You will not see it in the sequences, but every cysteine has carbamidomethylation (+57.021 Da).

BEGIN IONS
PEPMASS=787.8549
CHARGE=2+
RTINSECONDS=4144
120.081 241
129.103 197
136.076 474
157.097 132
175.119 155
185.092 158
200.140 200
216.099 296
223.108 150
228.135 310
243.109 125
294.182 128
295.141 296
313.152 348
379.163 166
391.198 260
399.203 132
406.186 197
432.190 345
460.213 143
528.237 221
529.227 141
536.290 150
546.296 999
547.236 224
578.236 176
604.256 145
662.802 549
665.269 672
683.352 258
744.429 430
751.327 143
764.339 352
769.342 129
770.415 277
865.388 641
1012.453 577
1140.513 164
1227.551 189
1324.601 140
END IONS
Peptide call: YSPSQFTVSGDCAR, probability 99%
Monoisotopic mass: 1573.6831 Da
Error: +7.7 ppm
Explained intensity: 54%
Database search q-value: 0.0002
Protein: Catalase immune-responsive domain-containing protein (NEMVEDRAFT_v1g103340, A7S3Q8)
Fragment annotation: 120.08 immonium F | 136.08 immonium Y | 157.10 int(SP-CO) | 175.12 y1 | 185.09 int(SP) | 216.10 int(SQ) | 223.11 a2 | 295.14 int(PSQ-H2O) | 313.15 int(PSQ) | 406.19 y3 | 578.24 y5 | 662.80 y12^2 | 665.27 y6 | 764.34 y7 | 865.39 y8 | 1012.45 y9 | 1140.51 y10 | 1227.55 y11 | 1324.60 y12

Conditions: The sample material stems from Nematostella vectensis. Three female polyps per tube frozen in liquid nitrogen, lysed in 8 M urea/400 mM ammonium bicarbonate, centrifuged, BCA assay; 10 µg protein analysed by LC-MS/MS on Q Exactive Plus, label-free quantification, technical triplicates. Conditions of this sample: material: whole polyps (3 females pooled); strain: North Carolina population; treatment: control (20 °C, normal conditions). Digestion enzyme: trypsin. Method used for fragmentation: HCD.